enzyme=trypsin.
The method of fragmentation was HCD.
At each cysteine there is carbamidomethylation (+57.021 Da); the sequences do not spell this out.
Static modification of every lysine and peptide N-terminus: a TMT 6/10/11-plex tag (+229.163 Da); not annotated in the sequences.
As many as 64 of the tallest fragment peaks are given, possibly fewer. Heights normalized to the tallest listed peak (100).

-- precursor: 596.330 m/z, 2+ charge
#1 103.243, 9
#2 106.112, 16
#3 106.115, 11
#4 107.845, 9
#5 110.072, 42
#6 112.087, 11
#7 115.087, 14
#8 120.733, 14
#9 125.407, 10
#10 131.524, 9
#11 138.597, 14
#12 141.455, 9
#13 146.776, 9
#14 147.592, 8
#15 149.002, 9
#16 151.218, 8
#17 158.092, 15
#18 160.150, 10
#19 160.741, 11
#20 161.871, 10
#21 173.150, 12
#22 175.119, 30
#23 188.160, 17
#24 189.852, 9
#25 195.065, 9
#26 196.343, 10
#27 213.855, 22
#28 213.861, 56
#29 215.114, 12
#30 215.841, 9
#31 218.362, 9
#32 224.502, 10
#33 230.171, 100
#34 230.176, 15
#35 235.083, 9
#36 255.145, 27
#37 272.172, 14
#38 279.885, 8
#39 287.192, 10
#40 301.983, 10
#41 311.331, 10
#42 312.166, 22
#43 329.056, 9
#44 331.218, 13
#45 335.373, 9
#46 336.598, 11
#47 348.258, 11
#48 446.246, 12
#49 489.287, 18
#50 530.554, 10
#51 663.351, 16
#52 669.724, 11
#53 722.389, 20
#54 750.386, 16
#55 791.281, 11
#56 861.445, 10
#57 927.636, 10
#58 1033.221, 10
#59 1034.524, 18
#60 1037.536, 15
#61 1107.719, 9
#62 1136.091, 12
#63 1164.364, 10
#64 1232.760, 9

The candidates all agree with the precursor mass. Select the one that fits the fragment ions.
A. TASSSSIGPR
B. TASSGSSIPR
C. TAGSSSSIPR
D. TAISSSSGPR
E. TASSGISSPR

Selected: A, TASSSSIGPR. Count of matched b and y ions: 7 for A, 5 for B, 4 for C, 4 for D and 5 for E.

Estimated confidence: firm, 99%
Fragment annotation:
175.119: y1
272.172: y2
861.445: y9
331.218: b1
489.287: b3
663.351: b5
750.386: b6
158.092: y1-17
255.145: y2-17
312.166: y3-17
722.389: a6
112.087: immonium R-17
230.171: intact tag